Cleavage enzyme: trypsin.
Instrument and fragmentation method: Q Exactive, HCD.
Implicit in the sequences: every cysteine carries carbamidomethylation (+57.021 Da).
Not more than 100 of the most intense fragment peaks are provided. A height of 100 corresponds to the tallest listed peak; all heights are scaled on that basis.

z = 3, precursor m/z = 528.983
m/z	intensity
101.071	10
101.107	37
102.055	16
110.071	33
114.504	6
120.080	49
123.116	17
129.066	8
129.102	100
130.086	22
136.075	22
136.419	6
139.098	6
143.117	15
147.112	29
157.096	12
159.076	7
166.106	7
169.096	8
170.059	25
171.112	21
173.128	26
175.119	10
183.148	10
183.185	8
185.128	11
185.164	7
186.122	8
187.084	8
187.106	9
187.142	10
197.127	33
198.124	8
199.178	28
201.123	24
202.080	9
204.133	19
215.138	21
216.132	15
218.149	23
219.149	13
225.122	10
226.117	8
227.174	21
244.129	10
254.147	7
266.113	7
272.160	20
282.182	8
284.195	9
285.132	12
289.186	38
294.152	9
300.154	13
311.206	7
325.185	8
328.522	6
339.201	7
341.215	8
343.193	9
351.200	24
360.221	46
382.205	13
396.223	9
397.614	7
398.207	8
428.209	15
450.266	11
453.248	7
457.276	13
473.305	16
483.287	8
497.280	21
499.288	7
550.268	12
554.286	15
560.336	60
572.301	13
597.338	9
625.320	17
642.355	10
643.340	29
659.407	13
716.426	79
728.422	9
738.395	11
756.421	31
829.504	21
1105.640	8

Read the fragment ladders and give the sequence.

The uncharged mass of the precursor at m/z 528.983 (3+) is 1583.927 Da.

We read the y series from the C-terminus, starting from water plus a proton (19.018):
y1 147.112: +128.094 = K
y2 218.149: +71.037 = A
y3 289.186: +71.037 = A
y4 360.221: +71.035 = A
y5 473.305: +113.084 = L/I
y6 560.336: +87.031 = S
y7 659.407: +99.071 = V
y8 716.426: +57.019 = G
y9 829.504: +113.078 = L/I
Intact peptide (MH+) less the final y ion: 755.43 = an unresolved gap

b series, read from the N-terminus, starting from a proton (1.007):
b2 216.132: +215.125 = maybe K + S; order not shown
b 457.276: +241.144 = maybe L/I + Q; order not shown
b 572.301: +115.025 = possibly D
b 643.340: +71.039 = A
b 756.421: +113.081 = L/I

Sequence with mass gaps: <gap 215.125><gap 241.144><gap 115.025>ALLGVSLAAAK. Leu and Ile weigh the same, so both are written L.

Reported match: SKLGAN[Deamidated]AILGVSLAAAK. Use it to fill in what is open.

215.125 = SK (calculated 215.127)
241.144 = LGA (calculated 241.143)
115.025 = N[Deamidated] (calculated 115.027)
The whole peptide comes to 1583.925 Da, against 1583.927 measured.

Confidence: near certain, 99%
Assignments: imm(K) at 101.107, y(1)-H2O at 129.102, y(1)-NH3 at 130.086, y(1) at 147.112, b(2)-H2O at 198.124, y(2)-NH3 at 201.123, b(2) at 216.132, y(2) at 218.149, internal GVS-H2O at 226.117, internal GVS at 244.129, y(3)-NH3 at 272.160, internal ILG at 284.195, y(3) at 289.186, internal N[Deamidated]AI at 300.154, b(3)-H2O at 311.206, y(4)-NH3 at 343.193, y(4) at 360.221, b(5) at 457.276, y(5) at 473.305, b(6)-H2O at 554.286, y(6) at 560.336, b(6) at 572.301, b(7)-H2O at 625.320, b(7) at 643.340, y(7) at 659.407, y(8) at 716.426, a(8) at 728.422, b(8) at 756.421, y(9) at 829.504